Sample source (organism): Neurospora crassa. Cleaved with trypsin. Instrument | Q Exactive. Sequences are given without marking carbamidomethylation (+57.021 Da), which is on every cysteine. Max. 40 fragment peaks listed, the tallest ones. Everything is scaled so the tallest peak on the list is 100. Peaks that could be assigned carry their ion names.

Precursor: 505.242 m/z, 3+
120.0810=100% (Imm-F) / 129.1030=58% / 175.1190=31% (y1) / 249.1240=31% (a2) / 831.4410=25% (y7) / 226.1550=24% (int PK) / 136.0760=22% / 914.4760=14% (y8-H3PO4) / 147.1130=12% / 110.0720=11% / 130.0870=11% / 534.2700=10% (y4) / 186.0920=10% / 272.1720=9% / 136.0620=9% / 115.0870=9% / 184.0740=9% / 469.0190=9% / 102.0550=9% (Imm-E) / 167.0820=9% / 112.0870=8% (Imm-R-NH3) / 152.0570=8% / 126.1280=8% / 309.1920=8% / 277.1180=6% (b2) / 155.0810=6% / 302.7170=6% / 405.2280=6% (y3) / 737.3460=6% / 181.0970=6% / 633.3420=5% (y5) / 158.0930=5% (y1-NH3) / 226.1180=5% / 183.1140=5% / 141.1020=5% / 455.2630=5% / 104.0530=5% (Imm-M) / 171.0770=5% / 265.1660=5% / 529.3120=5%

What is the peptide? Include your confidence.
1. FEPKT[Phospho]PTVEMVR, 98%

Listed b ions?
b2.

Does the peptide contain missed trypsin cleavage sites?
1; cleavage was missed after K4.

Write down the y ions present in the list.
y1, y3, y4, y5 and y7.

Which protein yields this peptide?
Uncharacterized protein (NCU04732, Q7S6H3), residues 616 to 627.